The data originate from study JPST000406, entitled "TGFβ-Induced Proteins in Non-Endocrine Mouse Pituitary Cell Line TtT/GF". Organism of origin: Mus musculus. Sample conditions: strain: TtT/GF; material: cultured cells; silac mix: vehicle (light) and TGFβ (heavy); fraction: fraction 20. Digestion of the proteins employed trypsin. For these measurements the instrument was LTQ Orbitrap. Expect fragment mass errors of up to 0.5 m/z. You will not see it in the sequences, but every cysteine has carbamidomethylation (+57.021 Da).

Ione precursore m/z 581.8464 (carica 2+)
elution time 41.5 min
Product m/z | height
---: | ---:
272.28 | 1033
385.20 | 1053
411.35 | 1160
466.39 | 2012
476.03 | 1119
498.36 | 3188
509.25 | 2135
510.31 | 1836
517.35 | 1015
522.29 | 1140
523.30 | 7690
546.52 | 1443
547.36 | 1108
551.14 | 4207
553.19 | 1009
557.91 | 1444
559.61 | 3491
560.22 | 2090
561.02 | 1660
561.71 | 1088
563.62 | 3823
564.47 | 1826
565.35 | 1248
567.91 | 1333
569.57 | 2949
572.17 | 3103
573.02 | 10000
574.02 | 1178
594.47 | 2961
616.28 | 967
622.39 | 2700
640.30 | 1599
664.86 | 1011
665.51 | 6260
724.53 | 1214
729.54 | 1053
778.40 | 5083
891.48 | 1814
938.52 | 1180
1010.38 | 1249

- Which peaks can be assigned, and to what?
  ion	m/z
y6	466.39
y7	523.30
y8	594.47
y9	665.51
y10	778.40
y11	891.48
b3	272.28
b4	385.20
b5	498.36
b6	569.57
b7	640.30
b13	1010.38
b7-H2O	622.39
p-H2O++	573.02

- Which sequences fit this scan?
  TGLLIAAGGGGAAK(+6.02)
Est. probability: 0.99